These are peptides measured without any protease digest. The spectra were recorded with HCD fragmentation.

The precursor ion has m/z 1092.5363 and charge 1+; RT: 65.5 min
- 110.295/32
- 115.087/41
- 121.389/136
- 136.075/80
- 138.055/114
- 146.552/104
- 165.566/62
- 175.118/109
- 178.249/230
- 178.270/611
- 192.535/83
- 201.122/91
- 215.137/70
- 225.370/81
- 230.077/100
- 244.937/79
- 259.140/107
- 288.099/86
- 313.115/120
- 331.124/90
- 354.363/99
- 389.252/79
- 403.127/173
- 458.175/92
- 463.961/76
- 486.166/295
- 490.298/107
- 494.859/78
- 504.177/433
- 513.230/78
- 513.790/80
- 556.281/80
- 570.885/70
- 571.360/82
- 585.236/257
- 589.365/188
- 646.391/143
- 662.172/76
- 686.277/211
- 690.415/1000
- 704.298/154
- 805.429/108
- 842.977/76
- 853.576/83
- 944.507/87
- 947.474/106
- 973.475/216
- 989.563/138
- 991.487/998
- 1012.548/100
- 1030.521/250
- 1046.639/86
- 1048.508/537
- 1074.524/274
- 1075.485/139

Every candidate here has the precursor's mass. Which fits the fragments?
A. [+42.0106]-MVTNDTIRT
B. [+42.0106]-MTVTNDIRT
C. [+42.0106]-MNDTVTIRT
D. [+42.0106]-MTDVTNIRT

(C)

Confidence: confident
Peak labels: y3 +IRT 389.252; y4 +T 490.298; y5 +V 589.365; y6 +T 690.415; y7 +D 805.429; b2 +[+42.0106]-MN 288.099; b3 +D 403.127; b4 +T 504.177; b6 +VT 704.298; b8 +IR 973.475; y5-H2O 571.360; b4-H2O 486.166; b5-H2O 585.236; b6-H2O 686.277; precursor-H2O 1074.524; NDT-H2O internal 313.115; NDT internal 331.124